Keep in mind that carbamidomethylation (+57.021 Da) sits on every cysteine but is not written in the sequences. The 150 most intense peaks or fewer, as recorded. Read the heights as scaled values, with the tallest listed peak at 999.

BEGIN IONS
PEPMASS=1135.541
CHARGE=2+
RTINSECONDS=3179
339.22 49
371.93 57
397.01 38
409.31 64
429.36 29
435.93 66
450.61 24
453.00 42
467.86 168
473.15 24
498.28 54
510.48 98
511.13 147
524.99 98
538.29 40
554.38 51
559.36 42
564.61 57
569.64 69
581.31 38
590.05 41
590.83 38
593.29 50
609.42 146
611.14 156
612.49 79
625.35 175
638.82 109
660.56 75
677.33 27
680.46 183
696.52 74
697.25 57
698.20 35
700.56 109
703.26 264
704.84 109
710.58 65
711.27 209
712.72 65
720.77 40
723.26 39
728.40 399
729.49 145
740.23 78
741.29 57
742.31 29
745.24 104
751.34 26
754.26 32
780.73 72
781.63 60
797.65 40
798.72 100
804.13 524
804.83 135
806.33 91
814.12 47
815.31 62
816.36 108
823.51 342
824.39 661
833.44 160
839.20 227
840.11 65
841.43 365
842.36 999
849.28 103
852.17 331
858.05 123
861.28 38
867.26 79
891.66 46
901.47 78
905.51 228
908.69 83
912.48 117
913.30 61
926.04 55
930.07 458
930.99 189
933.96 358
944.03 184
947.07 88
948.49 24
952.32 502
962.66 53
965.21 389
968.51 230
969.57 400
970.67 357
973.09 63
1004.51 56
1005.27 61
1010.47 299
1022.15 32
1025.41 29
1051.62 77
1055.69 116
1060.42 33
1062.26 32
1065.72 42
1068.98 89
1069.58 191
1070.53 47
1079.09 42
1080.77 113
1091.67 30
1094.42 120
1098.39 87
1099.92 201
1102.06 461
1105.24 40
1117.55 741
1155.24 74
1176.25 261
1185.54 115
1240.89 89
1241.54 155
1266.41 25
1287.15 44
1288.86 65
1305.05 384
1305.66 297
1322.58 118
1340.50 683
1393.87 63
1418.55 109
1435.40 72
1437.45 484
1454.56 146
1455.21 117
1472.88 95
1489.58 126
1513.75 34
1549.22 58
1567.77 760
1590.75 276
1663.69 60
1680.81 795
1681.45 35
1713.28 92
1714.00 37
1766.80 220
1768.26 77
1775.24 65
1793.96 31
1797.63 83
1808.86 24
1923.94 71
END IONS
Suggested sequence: GYDCALTAIEM[Oxidation]VNLINEITN (prob. 0.99)
Elemental formula: C96H156N24O35S2
Calculated monoisotopic mass: 2269.0606 Da
Backbone bonds with an ion: 11 of 19
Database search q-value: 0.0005
Protein: 6,7-dimethyl-8-ribityllumazine synthase (ribH, A0A1F2PIK7)
Measured neutral mass: 2269.067 Da
Order not fixed by the main ion series: G1-L6, N16-E17, I18-N20
Interpreted peaks: 1680.81 = b15; 1567.77 = b14; 1340.50 = b12; 965.21 = b9; 852.17 = b8; 1305.66 = y11; 1590.75 = y14; 703.26 = y6; 1766.80 = a16; 1241.54 = b11; 1454.56 = b13; 1489.58 = y13; 1094.42 = b10; 1322.58 = b12-H2O; 912.48 = y8-H2O; 1418.55 = y12; 816.36 = y7; 1923.94 = b17; 1663.69 = b15-NH3; 590.05 = y5

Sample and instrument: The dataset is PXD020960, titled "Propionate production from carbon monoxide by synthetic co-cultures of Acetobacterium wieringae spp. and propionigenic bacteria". Species in the dataset: Acetobacterium wieringae and Anaerotignum neopropionicum DSM 3847. Sample conditions: strain: Acetobacterium wieringae strain JM + Anaerotignum neopropionicum DSM 3847; material: cell pellet; treatment: carbon monoxide with 20 mM acetate; medium: basal medium with 1 mM formate, 0.1 g/L yeast extract, 20 mM acetate, CO/N2/CO2 (50:30:20) headspace; time: day 15; extract: SDS lysate, in-gel trypsin digest; fraction: gel slice 3. Digested with trypsin. MS2 spectra: CID, acquired on LTQ Orbitrap. MS2 resolution: low (0.5 m/z tolerance).